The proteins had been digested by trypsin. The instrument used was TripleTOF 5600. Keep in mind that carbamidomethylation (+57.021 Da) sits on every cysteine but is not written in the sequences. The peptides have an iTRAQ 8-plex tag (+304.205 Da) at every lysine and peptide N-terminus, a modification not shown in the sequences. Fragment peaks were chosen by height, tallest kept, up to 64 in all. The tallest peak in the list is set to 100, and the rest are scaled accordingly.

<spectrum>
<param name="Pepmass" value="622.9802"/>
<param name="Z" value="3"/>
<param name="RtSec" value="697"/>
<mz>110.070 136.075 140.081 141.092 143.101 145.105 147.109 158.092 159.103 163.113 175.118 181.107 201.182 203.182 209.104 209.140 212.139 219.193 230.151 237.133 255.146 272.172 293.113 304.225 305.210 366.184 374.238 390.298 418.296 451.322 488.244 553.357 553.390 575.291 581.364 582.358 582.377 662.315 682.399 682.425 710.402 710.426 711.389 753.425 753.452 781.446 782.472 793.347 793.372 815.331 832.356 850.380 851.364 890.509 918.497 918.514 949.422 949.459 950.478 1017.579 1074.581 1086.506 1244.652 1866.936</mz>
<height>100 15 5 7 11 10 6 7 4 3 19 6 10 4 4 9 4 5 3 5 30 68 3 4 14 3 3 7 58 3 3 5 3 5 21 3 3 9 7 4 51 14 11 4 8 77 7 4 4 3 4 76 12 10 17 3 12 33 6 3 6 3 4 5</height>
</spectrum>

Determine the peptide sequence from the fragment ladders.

Precursor at m/z 622.9802 and 3+, hence neutral mass 1865.919 Da.

y ions in order from the C-terminus, measured from water plus a proton (19.018):
y1 175.118: +156.100 = R
y2 272.172: +97.054 = P
y4 488.244: +216.072 = a gap, perhaps D + T, or E + S
y6 662.315: +174.071 = perhaps S + S
y7 793.347: +131.032 = M
y8 850.380: +57.033 = G
y9 949.459: +99.079 = V
y10 1086.506: +137.047 = H
Whole peptide (MH+) minus the last y ion: 780.42 = an unassigned stretch

For the b series, read from the N-terminus and start from a proton (1.007):
b1 418.296: +417.289 = L/I with the terminal +304.21
b2 581.364: +163.068 = Y
b3 710.402: +129.038 = E
b4 781.446: +71.044 = A
b5 918.497: +137.051 = H
b6 1017.579: +99.082 = V
b7 1074.581: +57.002 = G

Sequence with mass gaps: LYEAHVGM[174.071][216.072]PR. I and L are not distinguished.

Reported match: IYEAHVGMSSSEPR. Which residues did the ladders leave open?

- SS: calculated 174.064, observed 174.071
- SE: calculated 216.075, observed 216.072
Its calculated mass is 1865.925 Da, and the precursor gives 1865.919.

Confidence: confident
Labelled peaks: 175.118 y(1); 272.172 y(2); 488.244 y(4); 662.315 y(6); 793.347 y(7); 850.380 y(8); 949.459 y(9); 1086.506 y(10); 418.296 b(1); 581.364 b(2); 710.402 b(3); 781.446 b(4); 918.497 b(5); 1017.579 b(6); 1074.581 b(7); 158.092 y(1)-NH3; 255.146 y(2)-NH3; 832.356 y(8)-H2O; 390.298 a(1); 553.357 a(2); 682.399 a(3); 753.452 a(4); 890.509 a(5); 1866.936 parent; 209.104 int AH; 209.140 int HV-CO; 237.133 int HV; 293.113 int YE; 110.070 immonium H; 136.075 immonium Y